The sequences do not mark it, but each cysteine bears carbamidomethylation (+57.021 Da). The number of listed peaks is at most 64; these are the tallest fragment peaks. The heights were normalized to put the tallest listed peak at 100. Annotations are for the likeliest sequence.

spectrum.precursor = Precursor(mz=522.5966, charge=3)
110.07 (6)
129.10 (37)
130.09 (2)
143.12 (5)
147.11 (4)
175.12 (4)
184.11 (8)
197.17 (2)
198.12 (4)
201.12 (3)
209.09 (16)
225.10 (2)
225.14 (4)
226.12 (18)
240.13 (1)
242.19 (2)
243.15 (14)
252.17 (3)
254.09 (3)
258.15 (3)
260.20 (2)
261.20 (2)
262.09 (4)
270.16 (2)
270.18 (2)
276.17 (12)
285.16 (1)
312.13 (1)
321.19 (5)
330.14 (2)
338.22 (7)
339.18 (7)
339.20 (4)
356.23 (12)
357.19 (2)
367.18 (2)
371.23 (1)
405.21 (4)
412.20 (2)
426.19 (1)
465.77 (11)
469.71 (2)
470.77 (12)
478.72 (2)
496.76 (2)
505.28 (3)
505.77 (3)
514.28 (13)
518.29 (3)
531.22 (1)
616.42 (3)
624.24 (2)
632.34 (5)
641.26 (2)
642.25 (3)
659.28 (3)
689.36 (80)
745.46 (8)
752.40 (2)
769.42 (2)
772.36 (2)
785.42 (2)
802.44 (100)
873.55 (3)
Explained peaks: -
Shortlist: no peptide assigned

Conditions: Organism(s): Borreliella burgdorferi. Experimental condition: run type: fraction series; strain: B31-5A4; extract: total proteome, high pH reversed-phase fractionation; fraction: fraction 12.